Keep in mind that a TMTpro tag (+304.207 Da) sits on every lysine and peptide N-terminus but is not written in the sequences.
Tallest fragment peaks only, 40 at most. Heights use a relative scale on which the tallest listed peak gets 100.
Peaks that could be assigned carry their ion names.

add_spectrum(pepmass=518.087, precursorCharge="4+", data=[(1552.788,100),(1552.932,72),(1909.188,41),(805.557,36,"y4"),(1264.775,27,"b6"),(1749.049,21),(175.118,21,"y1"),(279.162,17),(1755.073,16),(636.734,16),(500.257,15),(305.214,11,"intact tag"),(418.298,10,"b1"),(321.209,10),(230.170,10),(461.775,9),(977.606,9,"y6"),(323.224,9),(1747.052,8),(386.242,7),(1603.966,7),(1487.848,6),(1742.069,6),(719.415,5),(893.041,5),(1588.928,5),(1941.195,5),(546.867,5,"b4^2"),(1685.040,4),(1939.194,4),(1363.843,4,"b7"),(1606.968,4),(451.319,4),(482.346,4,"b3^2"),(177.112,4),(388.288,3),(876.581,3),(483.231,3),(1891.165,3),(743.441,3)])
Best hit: LIKEGDVVKR
Match confidence: 99%
Modifications: only the fixed ones
Calculated monoisotopic mass: 2068.3190 Da
Matched intensity: 23%
Backbone bonds with an ion: 6 of 9
Measured neutral mass: 2068.319 Da
Order taken from the database: I2-K3, G5-D6, V8-K9

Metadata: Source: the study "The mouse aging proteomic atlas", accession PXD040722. Taxonomy: Mus musculus. Digest: trypsin. The instrument in this experiment was Orbitrap Fusion Lumos.